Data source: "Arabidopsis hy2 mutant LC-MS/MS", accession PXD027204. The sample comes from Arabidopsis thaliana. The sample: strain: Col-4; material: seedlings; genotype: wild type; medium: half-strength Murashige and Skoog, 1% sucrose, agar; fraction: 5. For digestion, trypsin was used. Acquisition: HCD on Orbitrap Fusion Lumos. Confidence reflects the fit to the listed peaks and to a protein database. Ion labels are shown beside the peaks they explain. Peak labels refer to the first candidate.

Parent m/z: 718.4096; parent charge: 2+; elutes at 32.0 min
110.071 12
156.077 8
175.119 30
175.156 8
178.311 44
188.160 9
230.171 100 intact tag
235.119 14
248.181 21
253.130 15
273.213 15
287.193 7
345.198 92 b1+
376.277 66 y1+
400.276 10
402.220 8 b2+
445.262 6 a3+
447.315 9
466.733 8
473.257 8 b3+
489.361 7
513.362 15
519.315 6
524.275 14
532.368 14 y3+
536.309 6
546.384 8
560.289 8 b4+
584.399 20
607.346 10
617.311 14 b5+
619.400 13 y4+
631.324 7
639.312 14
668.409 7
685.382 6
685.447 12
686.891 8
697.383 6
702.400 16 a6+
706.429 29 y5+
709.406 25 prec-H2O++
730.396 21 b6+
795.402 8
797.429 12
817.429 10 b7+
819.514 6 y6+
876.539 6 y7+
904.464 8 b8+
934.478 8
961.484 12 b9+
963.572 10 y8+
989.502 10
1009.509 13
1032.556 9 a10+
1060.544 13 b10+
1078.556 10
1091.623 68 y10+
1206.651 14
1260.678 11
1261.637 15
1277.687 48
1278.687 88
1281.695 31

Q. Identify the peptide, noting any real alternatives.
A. (tmt)-N(deam)GASGISSGVK(tmt) [confident, 99%]

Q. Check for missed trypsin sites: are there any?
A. No missed sites.